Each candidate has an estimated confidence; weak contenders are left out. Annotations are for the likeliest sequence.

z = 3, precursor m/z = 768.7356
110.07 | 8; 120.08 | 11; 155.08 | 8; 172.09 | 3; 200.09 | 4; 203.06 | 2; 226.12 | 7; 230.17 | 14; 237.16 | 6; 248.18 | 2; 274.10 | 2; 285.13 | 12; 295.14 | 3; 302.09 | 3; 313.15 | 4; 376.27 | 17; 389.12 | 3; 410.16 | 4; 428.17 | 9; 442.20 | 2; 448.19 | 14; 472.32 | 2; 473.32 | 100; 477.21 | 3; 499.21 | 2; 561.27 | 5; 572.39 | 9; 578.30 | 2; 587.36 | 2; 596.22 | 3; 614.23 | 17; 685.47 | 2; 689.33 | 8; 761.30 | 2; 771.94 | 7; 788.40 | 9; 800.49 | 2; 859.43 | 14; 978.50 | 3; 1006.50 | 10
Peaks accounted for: y2 (473.32), y1 (376.27), b3 (448.19), b7 (859.43), whole tag (230.17), b2 (285.13), imm(F) (120.08), b8 (1006.50), int PGASD (428.17), b6 (788.40), y3 (572.39), b5 (689.33), imm(H) (110.07), int PG (155.08), int PGA (226.12), y2(2+) (237.16), b4 (561.27), int PGAS (313.15), int DAD (302.09), int SDAD (389.12), a8 (978.50), y4 (685.47), int ASD (274.10), int SD (203.06), int PGASDA (499.21), y5 (800.49)
Potential peptides:
1. FHYLQVAFPGASDADLVPK(+229.16) - 99%
Elemental formula: C106[13C]4H163N24[15N]O29; Calculated monoisotopic mass: 2303.2153 Da; Precursor error: -13.2 ppm; Backbone bonds with an ion: 12 of 18; Protein match: ArfGAP with dual PH domains 1 (Adap1, E9PY16); Position in protein: 230-248

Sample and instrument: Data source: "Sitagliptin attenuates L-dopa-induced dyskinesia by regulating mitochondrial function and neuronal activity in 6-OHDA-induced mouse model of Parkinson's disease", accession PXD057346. The sample was obtained from Mus musculus. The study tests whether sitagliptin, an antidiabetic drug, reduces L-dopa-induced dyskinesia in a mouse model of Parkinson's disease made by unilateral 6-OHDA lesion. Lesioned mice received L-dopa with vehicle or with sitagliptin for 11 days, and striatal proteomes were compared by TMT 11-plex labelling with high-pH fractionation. Experimental condition: run type: fraction series; material: striatum; mixed conditions: vehicle + L-dopa and sitagliptin + L-dopa; fraction: fraction 05. The peptides come from proteins digested with trypsin. Fragmentation: HCD; instrument: Orbitrap Exploris 240.